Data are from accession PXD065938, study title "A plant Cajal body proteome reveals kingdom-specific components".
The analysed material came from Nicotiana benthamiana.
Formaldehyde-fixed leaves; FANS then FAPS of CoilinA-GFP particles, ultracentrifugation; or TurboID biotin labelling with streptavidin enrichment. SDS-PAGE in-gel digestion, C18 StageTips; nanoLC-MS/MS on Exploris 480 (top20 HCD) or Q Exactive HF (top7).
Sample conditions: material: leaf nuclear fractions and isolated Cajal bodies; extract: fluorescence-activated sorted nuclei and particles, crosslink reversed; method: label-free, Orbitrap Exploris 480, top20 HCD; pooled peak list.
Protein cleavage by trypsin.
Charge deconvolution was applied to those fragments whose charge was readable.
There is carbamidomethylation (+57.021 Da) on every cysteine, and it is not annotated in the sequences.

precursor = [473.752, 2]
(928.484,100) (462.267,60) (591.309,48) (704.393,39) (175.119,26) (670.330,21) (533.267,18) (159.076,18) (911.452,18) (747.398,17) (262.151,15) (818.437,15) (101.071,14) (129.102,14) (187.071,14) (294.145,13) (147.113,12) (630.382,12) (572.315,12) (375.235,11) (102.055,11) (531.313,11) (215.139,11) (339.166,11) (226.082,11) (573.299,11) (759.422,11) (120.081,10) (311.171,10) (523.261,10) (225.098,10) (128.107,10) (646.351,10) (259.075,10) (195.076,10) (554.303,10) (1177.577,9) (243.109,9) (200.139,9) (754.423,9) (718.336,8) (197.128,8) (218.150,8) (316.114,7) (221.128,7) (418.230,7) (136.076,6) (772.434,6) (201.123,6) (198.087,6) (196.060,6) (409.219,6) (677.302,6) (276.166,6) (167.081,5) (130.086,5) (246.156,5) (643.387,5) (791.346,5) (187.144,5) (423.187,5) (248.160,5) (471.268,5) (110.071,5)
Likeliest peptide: QNLESLSR, 99%
PTMs: none; Explained intensity: 35%; Bonds covered: 7 of 7; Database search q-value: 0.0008; Measured neutral mass: 945.489 Da; Order not fixed by the main ion series: none
Peak labels: [(175.12, "y1"), (262.15, "y2"), (375.24, "y3"), (462.27, "y4"), (591.31, "y5"), (704.39, "y6"), (818.44, "y7"), (243.11, "b2"), (573.30, "y5-H2O"), (225.10, "b2-H2O"), (226.08, "b2-NH3"), (339.17, "b3-NH3"), (101.07, "a1"), (102.06, "immonium E")]